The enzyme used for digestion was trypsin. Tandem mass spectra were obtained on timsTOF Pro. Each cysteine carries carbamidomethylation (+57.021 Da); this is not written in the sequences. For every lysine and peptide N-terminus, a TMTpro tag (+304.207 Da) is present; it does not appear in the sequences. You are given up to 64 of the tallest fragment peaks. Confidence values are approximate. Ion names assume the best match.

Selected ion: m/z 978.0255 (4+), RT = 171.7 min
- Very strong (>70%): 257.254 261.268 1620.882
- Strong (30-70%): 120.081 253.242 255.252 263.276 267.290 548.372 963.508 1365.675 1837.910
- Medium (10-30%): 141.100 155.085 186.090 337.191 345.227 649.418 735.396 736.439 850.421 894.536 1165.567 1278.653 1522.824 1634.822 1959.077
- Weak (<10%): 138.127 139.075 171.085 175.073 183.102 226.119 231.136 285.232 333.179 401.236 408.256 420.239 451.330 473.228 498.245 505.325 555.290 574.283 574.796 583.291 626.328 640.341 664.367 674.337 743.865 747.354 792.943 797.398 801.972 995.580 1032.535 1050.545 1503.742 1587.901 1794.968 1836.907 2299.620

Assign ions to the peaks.
imm. F (120.081), internal PAG (226.119), b1+ (420.239), y2+ (548.372), internal PPGGFV (555.290), y3+ (649.418), b3+ (664.367), b4+ (735.396), y4+ (736.439), b5+ (850.421), b6+ (963.508), y7+ (995.580), b7-H2O+ (1032.535), b7+ (1050.545), b8+ (1165.567), b9+ (1278.653), b10+ (1365.675), y14+ (1620.882), b13-H2O+ (1634.822), b15+ (1837.910), y18+ (1959.077)

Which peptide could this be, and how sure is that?
1. DPFADLSDLSSSLQGLPAGLPPGGFVATSASTPK, probability 99%

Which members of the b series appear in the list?
b1, b3, b4, b5, b6, b7, b8, b9, b10 and b15.

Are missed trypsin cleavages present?
None present.

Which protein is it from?
Cyclin-G-associated kinase (Gak, A0A8C2MB66), residues 1082 to 1115; it is shared, with other genes numbering 1.

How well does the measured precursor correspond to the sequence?
A theoretical m/z of 978.0249 puts the error at +0.6 ppm.